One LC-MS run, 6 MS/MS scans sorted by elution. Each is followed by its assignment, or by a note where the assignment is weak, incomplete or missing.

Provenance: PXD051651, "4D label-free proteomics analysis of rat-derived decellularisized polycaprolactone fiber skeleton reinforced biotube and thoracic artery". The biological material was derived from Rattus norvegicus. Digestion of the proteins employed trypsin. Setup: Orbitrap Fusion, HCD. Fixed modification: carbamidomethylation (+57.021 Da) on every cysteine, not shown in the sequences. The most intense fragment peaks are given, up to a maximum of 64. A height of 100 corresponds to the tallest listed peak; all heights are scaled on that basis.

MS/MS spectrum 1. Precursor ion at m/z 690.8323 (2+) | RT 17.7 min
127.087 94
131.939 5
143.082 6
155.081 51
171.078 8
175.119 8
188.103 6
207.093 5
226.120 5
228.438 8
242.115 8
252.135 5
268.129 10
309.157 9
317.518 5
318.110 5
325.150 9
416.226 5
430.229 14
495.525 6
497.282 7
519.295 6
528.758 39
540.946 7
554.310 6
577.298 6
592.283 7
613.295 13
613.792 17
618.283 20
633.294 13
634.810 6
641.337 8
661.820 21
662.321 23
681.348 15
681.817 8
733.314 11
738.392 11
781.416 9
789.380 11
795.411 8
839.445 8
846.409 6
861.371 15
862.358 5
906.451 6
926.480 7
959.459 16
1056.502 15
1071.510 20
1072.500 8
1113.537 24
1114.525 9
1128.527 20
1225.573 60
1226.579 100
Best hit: GPP(ox)GPP(ox)GP(ox)P(ox)GPSFR - 0.35; or GPP(ox)GPP(ox)GPP(ox)GP(ox)SFR - 0.35
Fragment assignments, taking the likeliest candidate: {"a_2": 127.087, "int. P(ox)G-CO": 143.082, "b_2": 155.081, "int. P(ox)G": 171.078, "y_1": 175.119, "int. GPS": 242.115, "b_3": 268.129, "b_4": 325.150, "y_10²⁺": 528.758, "y_12²⁺": 613.792, "y_13²⁺": 662.321, "precursor-H2O²⁺": 681.817, "y_7": 789.380, "y_8": 846.409, "y_9": 959.459, "y_10": 1056.502, "y_11": 1113.537, "y_12": 1226.579}

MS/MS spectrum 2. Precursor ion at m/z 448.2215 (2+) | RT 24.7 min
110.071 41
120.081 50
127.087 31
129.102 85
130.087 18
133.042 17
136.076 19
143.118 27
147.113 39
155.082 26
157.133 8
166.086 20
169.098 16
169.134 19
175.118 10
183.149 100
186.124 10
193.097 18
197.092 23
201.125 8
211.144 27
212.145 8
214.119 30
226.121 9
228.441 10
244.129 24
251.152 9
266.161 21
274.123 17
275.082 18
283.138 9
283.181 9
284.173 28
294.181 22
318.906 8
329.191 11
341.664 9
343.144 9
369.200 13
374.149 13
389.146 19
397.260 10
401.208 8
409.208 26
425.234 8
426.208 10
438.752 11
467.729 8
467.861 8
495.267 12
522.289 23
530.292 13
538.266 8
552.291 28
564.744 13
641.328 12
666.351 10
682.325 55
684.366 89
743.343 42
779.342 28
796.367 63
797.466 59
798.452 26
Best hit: VNCLDKF - 0.99
Modified residues: only the fixed ones | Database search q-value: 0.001 | Order taken from the database: none
Fragment assignments: {"immonium F": 120.081, "immonium C(cam)": 133.042, "y_1": 166.086, "a_2": 186.124, "b_2-NH3": 197.092, "b_2": 214.119, "y_2": 294.181, "y_5²⁺": 341.664, "b_3": 374.149, "y_3": 409.208, "y_4": 522.289, "y_5": 682.325, "y_6-NH3": 779.342, "y_6": 796.367}

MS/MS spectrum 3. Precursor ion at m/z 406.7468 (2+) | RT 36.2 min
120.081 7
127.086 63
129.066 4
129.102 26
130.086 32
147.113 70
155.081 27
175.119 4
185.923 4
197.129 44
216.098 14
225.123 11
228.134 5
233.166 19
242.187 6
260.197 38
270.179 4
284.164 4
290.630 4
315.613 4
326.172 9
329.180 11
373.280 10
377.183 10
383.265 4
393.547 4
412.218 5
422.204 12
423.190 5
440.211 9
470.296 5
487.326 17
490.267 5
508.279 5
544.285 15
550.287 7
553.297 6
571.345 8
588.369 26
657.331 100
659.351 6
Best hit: E(-h2o)LTNILK - 0.90
Modified residues: dehydration on E1 | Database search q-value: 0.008 | Order taken from the database: E1-L2
Fragment assignments: {"y_1-H2O": 129.102, "y_1-NH3": 130.086, "y_1": 147.113, "a_2": 197.129, "int. TN": 216.098, "b_2": 225.123, "int. NI": 228.134, "y_2-H2O": 242.187, "y_2": 260.197, "b_3": 326.172, "int. LTN": 329.180, "y_3": 373.280, "a_4": 412.218, "b_4-H2O": 422.204, "b_4-NH3": 423.190, "b_4": 440.211, "y_4-NH3": 470.296, "y_4": 487.326, "b_5": 553.297, "y_5-NH3": 571.345, "y_5": 588.369}

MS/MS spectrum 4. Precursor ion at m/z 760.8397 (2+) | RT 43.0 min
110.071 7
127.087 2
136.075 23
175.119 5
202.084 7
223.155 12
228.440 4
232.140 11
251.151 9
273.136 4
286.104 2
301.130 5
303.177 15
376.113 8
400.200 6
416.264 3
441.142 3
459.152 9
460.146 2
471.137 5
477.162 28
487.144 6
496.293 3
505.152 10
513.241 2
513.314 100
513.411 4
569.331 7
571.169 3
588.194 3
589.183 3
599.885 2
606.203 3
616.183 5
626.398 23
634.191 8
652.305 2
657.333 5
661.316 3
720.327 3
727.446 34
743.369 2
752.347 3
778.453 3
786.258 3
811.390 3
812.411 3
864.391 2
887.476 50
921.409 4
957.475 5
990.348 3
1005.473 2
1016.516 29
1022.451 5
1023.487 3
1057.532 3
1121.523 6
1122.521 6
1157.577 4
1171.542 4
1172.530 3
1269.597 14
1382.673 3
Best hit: YD(-h2o)DEECTLPIAGR - 0.40; or YDD(-h2o)EECTLPIAGR - 0.40; or YDDE(-h2o)ECTLPIAGR - 0.05
Fragment assignments, taking the likeliest candidate: {"immonium Y": 136.075, "y_1": 175.119, "y_2": 232.140, "y_3": 303.177, "b_3": 376.113, "y_4": 416.264, "int. D(-h2o)DEE": 471.137, "a_4": 477.162, "b_4-H2O": 487.144, "y_5-NH3": 496.293, "b_4": 505.152, "y_5": 513.314, "a_5": 606.203, "b_5-H2O": 616.183, "y_6": 626.398, "b_5": 634.191, "y_7": 727.446, "y_8": 887.476, "b_8-H2O": 990.348, "y_9": 1016.516}

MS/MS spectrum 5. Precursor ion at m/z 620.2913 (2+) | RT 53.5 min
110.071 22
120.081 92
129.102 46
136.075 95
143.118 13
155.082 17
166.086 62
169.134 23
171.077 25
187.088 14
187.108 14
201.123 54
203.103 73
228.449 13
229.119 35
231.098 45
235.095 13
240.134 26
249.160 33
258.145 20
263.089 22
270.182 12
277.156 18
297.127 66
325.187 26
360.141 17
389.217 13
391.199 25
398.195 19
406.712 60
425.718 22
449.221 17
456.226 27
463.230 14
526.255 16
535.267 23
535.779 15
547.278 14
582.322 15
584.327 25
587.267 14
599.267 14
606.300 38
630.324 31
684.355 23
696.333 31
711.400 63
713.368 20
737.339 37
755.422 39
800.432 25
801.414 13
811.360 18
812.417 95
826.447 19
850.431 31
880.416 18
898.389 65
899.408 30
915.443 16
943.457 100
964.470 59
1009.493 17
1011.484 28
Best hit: TEEKPVQMMF - 0.99
Modified residues: none | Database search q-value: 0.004 | Order taken from the database: T1-E2, K4-V6
Fragment assignments: {"immonium F": 120.081, "y_1": 166.086, "a_2": 203.103, "b_2": 231.098, "y_2": 297.127, "int. PVQ": 325.187, "b_3": 360.141, "b_7-NH3²⁺": 398.195, "b_7²⁺": 406.712, "int. PVQM": 456.226, "b_8-H2O²⁺": 463.230, "int. PVQMM": 587.267, "b_6": 684.355, "b_7": 812.417, "b_8": 943.457, "y_8": 1009.493}

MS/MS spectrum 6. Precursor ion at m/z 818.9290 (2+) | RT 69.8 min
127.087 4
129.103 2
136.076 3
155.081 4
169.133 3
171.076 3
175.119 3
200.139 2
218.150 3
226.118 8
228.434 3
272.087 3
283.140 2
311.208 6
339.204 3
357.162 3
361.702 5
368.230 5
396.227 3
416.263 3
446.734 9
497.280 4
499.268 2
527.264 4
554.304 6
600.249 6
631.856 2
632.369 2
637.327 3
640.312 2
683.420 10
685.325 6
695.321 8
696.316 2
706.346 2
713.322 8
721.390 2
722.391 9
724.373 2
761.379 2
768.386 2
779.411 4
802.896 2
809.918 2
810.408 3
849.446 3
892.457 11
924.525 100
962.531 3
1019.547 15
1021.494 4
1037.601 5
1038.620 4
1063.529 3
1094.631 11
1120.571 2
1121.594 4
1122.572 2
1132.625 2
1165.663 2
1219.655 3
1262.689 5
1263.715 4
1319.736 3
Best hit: GEMGPAGIP(ox)GAPGLLGAR - 0.70
Fragment assignments: {"int. GP-CO": 127.087, "int. GP": 155.081, "int. P(ox)G": 171.076, "y_1": 175.119, "int. GPA": 226.118, "int. GPAG": 283.140, "int. PAGI": 339.204, "y_4": 416.263, "b_7": 600.249, "y_14²⁺": 631.856, "y_7": 683.420, "b_8-H2O": 695.321, "b_8": 713.322, "precursor-H2O²⁺": 809.918, "precursor-NH3²⁺": 810.408, "y_10": 924.525, "y_11": 1037.601, "y_12": 1094.631, "y_13": 1165.663, "y_15": 1319.736}